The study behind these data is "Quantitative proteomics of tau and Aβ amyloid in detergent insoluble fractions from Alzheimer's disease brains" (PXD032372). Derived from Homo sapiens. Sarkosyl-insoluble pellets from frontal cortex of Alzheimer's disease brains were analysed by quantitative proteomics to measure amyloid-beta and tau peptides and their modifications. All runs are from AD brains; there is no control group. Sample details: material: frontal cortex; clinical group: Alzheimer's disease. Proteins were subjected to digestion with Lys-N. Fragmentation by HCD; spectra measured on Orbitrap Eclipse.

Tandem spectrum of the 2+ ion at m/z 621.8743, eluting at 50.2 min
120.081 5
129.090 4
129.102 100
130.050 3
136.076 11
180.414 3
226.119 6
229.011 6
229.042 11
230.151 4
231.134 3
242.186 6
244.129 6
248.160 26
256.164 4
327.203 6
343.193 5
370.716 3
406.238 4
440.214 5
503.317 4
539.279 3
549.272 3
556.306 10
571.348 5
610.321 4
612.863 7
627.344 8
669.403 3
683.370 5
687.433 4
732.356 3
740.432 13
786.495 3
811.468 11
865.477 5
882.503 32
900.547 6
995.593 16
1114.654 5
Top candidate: KDVNVAIAAIKT (99%)
Mods: none; Calculated mass: 1241.7343 Da; Mass error: -0.2 ppm; Bonds covered: 10 of 11; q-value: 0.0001; Protein match: Tubulin alpha-8 chain (TUBA8, Q9NY65); Protein positions: 326-337; Order taken from the database: K11-T12
Matched peaks:
ion	m/z
y(2) +KT	248.160
y(5) +AAI	503.317
y(7) +AI	687.433
y(8) +V	786.495
y(9) +N	900.547
y(11) +DV	1114.654
b(2) +KD	244.129
b(3) +V	343.193
b(5) +NV	556.306
b(6) +A	627.344
b(7) +I	740.432
b(7)++	370.716
b(8) +A	811.468
b(8)++	406.238
b(9) +A	882.503
b(10) +I	995.593
y(2)-H2O	230.151
y(2)-NH3	231.134
b(2)-H2O	226.119
b(4)-NH3	440.214
b(5)-NH3	539.279
b(6)-NH3	610.321
b(9)-NH3	865.477
prec-H2O++	612.863
int IK	242.186
int AIA	256.164
int AIAA	327.203